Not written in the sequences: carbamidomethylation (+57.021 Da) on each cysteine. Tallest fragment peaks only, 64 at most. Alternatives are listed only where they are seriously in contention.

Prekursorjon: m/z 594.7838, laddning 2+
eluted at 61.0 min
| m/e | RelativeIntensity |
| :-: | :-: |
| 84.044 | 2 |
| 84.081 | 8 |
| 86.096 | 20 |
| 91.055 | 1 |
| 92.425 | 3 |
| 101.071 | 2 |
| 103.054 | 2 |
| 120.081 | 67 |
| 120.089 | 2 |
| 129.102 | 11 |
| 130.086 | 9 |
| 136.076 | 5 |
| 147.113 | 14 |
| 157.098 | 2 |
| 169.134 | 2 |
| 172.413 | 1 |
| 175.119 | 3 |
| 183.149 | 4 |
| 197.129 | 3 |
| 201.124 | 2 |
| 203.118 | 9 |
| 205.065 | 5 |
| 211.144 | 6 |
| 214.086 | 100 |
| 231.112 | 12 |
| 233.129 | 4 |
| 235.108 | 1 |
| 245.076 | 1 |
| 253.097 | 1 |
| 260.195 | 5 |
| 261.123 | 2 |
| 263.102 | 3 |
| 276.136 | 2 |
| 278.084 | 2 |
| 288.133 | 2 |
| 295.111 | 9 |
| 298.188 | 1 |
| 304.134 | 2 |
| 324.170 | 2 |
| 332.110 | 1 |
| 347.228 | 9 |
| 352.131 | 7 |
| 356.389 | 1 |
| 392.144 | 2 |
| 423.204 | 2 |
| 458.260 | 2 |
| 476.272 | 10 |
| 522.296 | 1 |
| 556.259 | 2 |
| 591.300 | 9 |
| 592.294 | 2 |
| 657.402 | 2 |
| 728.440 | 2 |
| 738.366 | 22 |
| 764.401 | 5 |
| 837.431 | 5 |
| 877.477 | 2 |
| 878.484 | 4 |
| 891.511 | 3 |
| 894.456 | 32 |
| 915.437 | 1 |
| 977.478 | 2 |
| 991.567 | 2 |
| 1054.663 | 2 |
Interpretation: FM(ox)GVFDESLK
Est. probability: 99%
Not ruled out: none
PTMs: oxidation on M2 | Calculated mass: 1187.5533 Da | Bonds covered: 8 of 9 | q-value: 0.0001 | Order taken from the database: F1-M2
Peak labels: imm. F (120.081) | y8 (894.456) | y6 (738.366) | imm. L/I (86.096) | y1 (147.113) | b2-CH4SO (231.112) | y1-H2O (129.102) | y4 (476.272) | y5 (591.300) | y3 (347.228) | y1-NH3 (130.086) | b2 (295.111) | imm. K-NH3 (84.081) | b3 (352.131) | y7 (837.431) | internal-M(ox)G (205.065) | y2 (260.195) | internal-FD (263.102) | imm. E-H2O (84.044) | b3-CH4SO (288.133) | internal-FDE (392.144) | y4-H2O (458.260) | internal-SL (201.124) | internal-GV (157.098) | internal-M(ox)GV (304.134) | internal-DE (245.076) | internal-DES (332.110) | internal-FD-CO (235.108)

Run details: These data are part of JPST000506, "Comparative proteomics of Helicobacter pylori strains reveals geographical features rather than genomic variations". The sample: organism: Helicobacter pylori. Proteolysis: trypsin.